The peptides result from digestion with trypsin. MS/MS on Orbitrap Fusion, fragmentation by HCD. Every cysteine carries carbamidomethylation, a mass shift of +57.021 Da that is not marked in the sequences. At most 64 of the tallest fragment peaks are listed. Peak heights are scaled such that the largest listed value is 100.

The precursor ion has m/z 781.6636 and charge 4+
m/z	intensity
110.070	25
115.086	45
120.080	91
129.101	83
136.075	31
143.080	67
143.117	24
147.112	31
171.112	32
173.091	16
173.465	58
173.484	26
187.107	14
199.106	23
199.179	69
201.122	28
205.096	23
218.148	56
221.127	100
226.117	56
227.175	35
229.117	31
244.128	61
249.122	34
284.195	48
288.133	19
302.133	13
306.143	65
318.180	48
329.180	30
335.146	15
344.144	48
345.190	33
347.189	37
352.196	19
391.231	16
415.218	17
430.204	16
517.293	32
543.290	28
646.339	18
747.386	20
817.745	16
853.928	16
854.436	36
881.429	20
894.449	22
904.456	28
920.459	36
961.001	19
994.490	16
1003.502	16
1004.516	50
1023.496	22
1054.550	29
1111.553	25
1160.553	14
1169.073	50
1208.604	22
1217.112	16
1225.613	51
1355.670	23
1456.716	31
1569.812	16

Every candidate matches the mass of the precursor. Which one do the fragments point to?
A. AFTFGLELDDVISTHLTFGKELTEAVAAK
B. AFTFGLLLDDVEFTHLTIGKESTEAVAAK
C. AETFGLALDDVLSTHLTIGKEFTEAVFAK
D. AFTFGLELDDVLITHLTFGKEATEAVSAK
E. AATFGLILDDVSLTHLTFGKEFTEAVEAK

The peptide is AATFGLILDDVSLTHLTFGKEFTEAVEAK (E).

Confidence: 0.99
Fragment ions: 147.112 [y1], 218.148 [y2], 347.189 [y3], 517.293 [y5], 646.339 [y6], 747.386 [y7], 894.449 [y8], 1023.496 [y9], 1208.604 [y11], 1355.670 [y12], 1456.716 [y13], 1569.812 [y14], 853.928 [y15^2], 904.456 [y16^2], 961.001 [y17^2], 1004.516 [y18^2], 1111.553 [y20^2], 1169.073 [y21^2], 1225.613 [y22^2], 143.080 [b2], 244.128 [b3], 129.101 [y1-H2O], 201.122 [y2-NH3], 329.180 [y3-H2O], 1160.553 [y21-NH3^2], 1217.112 [y22-NH3^2], 226.117 [b3-H2O], 430.204 [b5-H2O], 543.290 [b6-H2O], 115.086 [a2], 143.117 [internal-GL-CO], 171.112 [internal-GL], 173.091 [internal-AT], 187.107 [internal-VS], 199.179 [internal-LI-CO], 205.096 [internal-FG], 221.127 [internal-TF-CO], 227.175 [internal-LI], 229.117 [internal-LD], 249.122 [internal-TF], 284.195 [internal-GLI], 288.133 [internal-TFG-H2O], 302.133 [internal-DVS], 306.143 [internal-TFG], 318.180 [internal-FGL], 344.144 [internal-LDD], 352.196 [internal-LTH], 415.218 [internal-DVSL], 110.070 [H immonium], 120.080 [F immonium]